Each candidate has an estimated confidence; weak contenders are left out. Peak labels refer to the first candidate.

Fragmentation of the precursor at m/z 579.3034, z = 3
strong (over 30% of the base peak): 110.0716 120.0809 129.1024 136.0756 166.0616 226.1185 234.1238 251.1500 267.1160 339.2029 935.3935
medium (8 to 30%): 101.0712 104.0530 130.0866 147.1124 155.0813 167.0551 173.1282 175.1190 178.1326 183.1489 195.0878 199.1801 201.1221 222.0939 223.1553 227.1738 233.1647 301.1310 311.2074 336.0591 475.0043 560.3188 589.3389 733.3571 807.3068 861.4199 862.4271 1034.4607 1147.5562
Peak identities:
110.0716 Imm-H
251.1500 b2
226.1185 internal-PGA
339.2029 internal-PGAI
129.1024 y1-H2O
935.3935 y8
147.1124 y1
1034.4607 y9
130.0866 y1-NH3
223.1553 a2
733.3571 y6
589.3389 b6
1147.5562 y10
Candidate sequences:
* LHPGAIIVSDDDEARK - 90%
Modified residues: none; Chemical formula: C74H122N22O26; Calculated mass: 1734.8901 Da; Bonds covered: 6 of 15; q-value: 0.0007; Protein: Dck1 protein (DASC09_011730, A0AAV5QGG1); Position in protein: 1585-1600; Precursor neutral mass: 1734.888 Da

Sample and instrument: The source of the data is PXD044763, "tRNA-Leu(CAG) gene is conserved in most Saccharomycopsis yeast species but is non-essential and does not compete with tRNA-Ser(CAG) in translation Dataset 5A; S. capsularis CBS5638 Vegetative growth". Sample species: Saccharomycopsis capsularis. Enzyme: trypsin. Acquired on Q Exactive. Fragment peaks have been charge-reduced to 1+ wherever their charge could be determined.